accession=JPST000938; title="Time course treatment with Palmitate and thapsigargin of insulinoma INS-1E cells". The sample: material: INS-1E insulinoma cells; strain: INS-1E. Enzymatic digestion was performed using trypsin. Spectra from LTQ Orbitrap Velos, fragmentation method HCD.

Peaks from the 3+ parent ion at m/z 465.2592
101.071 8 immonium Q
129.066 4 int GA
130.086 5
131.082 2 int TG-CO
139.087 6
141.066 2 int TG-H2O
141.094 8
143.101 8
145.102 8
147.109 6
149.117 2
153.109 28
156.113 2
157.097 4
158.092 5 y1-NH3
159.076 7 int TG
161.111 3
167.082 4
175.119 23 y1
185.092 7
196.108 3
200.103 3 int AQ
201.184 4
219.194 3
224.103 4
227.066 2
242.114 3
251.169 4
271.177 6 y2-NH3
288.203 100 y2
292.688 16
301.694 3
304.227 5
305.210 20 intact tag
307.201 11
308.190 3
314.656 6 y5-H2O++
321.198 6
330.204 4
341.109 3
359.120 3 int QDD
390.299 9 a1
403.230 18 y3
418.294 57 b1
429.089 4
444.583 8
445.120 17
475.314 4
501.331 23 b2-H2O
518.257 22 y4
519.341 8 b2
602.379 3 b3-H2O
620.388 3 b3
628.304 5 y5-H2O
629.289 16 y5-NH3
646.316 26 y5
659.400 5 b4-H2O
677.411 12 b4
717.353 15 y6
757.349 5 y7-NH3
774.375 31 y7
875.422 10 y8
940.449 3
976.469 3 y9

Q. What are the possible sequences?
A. (+304.21)-ITTGAQDDLR - confident, 99%

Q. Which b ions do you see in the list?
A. b1, b2, b3 and b4.

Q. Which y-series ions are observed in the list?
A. y1, y2, y3, y4, y5, y6, y7, y8 and y9.